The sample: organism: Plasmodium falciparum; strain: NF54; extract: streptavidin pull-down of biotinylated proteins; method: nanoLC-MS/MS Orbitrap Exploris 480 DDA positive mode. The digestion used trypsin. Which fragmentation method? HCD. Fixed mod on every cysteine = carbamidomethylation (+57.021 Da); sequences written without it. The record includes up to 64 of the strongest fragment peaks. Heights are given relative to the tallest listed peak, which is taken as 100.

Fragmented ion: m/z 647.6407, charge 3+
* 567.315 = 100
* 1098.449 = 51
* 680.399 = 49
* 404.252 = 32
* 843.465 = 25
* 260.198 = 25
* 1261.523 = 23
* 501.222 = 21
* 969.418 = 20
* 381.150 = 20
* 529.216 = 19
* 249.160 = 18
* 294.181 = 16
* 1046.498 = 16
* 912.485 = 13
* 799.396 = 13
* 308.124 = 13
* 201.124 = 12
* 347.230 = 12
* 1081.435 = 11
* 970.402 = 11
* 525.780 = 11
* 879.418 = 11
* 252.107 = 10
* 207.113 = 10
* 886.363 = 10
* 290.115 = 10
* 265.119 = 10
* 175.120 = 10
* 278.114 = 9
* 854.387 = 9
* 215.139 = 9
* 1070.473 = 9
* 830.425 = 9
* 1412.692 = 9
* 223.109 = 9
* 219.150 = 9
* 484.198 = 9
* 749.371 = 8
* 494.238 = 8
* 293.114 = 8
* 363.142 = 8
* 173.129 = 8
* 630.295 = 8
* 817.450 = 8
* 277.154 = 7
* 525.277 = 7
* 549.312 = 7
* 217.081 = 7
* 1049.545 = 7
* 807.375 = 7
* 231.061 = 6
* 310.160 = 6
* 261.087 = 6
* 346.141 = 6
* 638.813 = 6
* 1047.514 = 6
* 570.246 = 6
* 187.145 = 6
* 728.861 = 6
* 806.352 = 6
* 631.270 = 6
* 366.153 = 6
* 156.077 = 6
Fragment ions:
m/z 173.13: internal-SL-28
m/z 201.12: internal-SL
m/z 231.06: internal-DD
m/z 249.16: internal-YI-28
m/z 252.11: internal-NH
m/z 260.20: y2
m/z 261.09: b2-17
m/z 265.12: internal-EY-28
m/z 277.15: internal-YI
m/z 278.11: b2
m/z 290.12: internal-YGS-18
m/z 293.11: internal-EY
m/z 308.12: internal-YGS
m/z 347.23: y3
m/z 366.15: internal-NNH
m/z 404.25: y4
m/z 501.22: a4
m/z 529.22: b4
m/z 549.31: y5-18
m/z 567.32: y5
m/z 570.25: internal-PIDDE
m/z 631.27: b10^2
m/z 680.40: y6
m/z 843.47: y7
m/z 854.39: b7
m/z 969.42: b8
m/z 1081.44: b9-17
m/z 1098.45: b9
m/z 1261.52: b10
m/z 1412.69: y12
Assignment: YNNHPIDDEYIYGSLK
Confidence in the match: very high
Other possibilities: nothing close
Modifications: none | Theoretical neutral mass: 1939.8952 Da | Bonds covered: 10 of 15 | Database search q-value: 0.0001 | Order not fixed by the main ion series: Y1-N2, N3-H4, P5-D7, L15-K16
Another precursor seems to contribute: DQHIYNDIFK, charge 2, m/z 646.82; its peaks: y2 294.18, b3 381.15, b4 494.24, y6 799.40, y7 912.49, y8 1049.55